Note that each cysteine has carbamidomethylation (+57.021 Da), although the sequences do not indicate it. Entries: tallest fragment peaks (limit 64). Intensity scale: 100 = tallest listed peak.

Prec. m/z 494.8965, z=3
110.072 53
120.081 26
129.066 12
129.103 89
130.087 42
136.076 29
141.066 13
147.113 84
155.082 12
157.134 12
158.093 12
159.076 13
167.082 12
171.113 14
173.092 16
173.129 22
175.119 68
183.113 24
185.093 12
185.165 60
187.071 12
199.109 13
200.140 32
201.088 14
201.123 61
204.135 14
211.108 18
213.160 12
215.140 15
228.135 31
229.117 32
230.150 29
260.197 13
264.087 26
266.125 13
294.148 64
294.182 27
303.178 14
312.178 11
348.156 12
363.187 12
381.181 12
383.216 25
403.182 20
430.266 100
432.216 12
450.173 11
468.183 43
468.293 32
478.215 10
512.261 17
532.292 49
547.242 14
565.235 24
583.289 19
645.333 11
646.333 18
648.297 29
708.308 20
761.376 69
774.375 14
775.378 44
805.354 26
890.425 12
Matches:
- HQSDPIPTEDSEK - 99%
Modified residues: none; Formula: C61H95N17O26; Precursor error: +2.9 ppm; Backbone bonds with an ion: 8 of 12; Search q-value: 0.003; Taxon: Caenorhabditis elegans; Observed mass: 1481.668 Da; Order not fixed by the main ion series: H1-Q2, S3-D4, T8-E9, S11-E12
Assigned peaks: 147.11 (y(1)+) | 363.19 (y(3)+) | 478.22 (y(4)+) | 708.31 (y(6)+) | 805.35 (y(7)+) | 403.18 (y(7)++) | 266.13 (b(2)+) | 468.18 (b(4)+) | 565.24 (b(5)+) | 775.38 (b(7)+) | 129.10 (y(1)-H2O+) | 130.09 (y(1)-NH3+) | 173.09 (y(3)-H2O++) | 450.17 (b(4)-H2O+) | 110.07 (imm H)

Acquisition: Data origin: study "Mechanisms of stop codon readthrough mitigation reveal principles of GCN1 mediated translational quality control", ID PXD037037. The study covers Caenorhabditis elegans and Homo sapiens. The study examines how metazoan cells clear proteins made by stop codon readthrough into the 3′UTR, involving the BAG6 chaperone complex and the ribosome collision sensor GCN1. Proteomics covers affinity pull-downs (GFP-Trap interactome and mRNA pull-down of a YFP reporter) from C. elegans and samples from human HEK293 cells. Protease used: trypsin. Acquisition: HCD on Q Exactive HF.